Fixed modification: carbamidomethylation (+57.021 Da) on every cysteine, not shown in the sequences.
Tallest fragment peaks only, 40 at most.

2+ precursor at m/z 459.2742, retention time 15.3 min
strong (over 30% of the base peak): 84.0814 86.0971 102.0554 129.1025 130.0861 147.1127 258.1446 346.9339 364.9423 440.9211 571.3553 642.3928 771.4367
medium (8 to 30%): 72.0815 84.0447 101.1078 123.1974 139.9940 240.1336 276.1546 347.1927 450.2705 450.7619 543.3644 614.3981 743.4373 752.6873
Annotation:
m/z 72.0815: Imm-V
m/z 84.0447: Imm-E-H2O
m/z 84.0814: Imm-K-NH3
m/z 86.0971: Imm-L/I
m/z 101.1078: Imm-K
m/z 102.0554: Imm-E
m/z 129.1025: y1-H2O
m/z 130.0861: y1-NH3
m/z 147.1127: y1
m/z 258.1446: y2-H2O
m/z 276.1546: y2
m/z 347.1927: y3
m/z 450.2705: precursor-H2O++
m/z 450.7619: precursor-NH3++
m/z 543.3644: a5
m/z 571.3553: b5
m/z 614.3981: a6
m/z 642.3928: b6
m/z 743.4373: a7
m/z 771.4367: b7
Likeliest peptide: RVTTIAEK (probable)
Molecular formula: C39H72N12O13 | Monoisotopic mass: 916.5342 Da | Precursor error: -0.4 ppm | Intensity explained: 83% | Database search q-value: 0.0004 | From protein: Glycine--tRNA ligase beta subunit (glyS, A0ABM5LYU8) | Species: Bacillus atrophaeus | Neutral mass: 916.534 Da | Order taken from the database: R1-I5

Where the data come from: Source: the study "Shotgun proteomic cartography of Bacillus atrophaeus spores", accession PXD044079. Organism(s): Bacillus atrophaeus ATCC 9372. The proteins were cleaved with trypsin. Acquisition was done on Q Exactive HF.